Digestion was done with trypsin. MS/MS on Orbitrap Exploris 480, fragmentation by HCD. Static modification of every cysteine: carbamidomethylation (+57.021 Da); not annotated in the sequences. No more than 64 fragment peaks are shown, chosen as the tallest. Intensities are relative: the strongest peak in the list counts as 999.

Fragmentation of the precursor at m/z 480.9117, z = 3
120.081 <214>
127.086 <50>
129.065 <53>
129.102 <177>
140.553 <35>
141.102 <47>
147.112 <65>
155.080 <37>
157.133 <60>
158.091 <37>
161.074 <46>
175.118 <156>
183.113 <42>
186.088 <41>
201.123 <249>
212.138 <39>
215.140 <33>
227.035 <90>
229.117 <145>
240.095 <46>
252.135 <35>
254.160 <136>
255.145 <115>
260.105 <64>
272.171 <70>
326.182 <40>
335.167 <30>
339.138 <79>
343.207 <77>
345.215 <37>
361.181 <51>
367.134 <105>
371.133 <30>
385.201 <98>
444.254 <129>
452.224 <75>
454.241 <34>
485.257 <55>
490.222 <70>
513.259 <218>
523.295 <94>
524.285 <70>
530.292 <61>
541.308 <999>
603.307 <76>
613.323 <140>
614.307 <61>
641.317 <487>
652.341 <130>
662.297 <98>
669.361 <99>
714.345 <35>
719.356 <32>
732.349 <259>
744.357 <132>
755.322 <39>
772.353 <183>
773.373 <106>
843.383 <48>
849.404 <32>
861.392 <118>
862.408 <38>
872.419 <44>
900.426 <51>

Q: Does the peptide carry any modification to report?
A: Negative.

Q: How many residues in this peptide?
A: It has 12 residues.

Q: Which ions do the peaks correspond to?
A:
158.091,y1-NH3
175.118,y1
254.160,b2
255.145,y2-NH3
260.105,int(MQ)
272.171,y2
326.182,y3-NH3
343.207,y3
385.201,b3
444.254,y4
513.259,b4
523.295,y5-H2O
524.285,y5-NH3
541.308,y5
613.323,a5
641.317,b5
652.341,y6-NH3
669.361,y6
744.357,a6
755.322,b6-NH3
772.353,b6
872.419,a7
900.426,b7

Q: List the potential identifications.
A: RPMQQMQPTAPR, 99%

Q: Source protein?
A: RNA-binding protein 33 (RBM33, Q96EV2), residues 693 to 704.

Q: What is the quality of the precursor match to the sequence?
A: Taking 480.9115 as the calculated m/z, the error equals +0.5 ppm.

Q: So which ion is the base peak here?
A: Identity of m/z 541.308: y5 - the last 5 residues (PTAPR), charge 1+.